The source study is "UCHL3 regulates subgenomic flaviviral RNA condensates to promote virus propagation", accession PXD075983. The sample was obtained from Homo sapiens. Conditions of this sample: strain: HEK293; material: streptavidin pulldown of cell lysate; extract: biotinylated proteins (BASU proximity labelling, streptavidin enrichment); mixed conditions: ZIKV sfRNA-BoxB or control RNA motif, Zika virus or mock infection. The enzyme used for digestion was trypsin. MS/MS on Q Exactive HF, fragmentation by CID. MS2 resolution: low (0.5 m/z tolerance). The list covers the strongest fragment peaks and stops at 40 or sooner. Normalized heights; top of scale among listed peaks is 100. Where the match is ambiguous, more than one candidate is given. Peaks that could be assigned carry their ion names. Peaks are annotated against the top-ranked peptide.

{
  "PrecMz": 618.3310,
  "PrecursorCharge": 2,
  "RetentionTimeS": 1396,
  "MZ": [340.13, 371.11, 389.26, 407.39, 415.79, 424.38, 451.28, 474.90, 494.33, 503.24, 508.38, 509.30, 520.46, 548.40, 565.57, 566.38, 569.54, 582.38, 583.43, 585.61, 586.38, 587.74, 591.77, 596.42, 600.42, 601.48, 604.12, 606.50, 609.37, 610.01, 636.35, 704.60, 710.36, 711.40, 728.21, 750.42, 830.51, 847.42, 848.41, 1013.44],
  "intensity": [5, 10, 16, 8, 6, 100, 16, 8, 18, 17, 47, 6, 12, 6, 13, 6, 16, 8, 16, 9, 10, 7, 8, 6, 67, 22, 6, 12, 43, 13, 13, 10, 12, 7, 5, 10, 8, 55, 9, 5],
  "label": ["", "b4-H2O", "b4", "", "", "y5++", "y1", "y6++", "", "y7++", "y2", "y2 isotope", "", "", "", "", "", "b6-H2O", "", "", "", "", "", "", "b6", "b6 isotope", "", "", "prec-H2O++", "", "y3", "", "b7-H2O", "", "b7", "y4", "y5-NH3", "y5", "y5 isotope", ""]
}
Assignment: TEGTPNQGK[TMTpro] (99%)
Modified residues: a TMTpro tag on K9 | Formula: C45[13C]7H87N13[15N]2O19 | Calculated monoisotopic mass: 1234.6478 Da | Matched intensity: 70% | Bonds covered: 7 of 8 | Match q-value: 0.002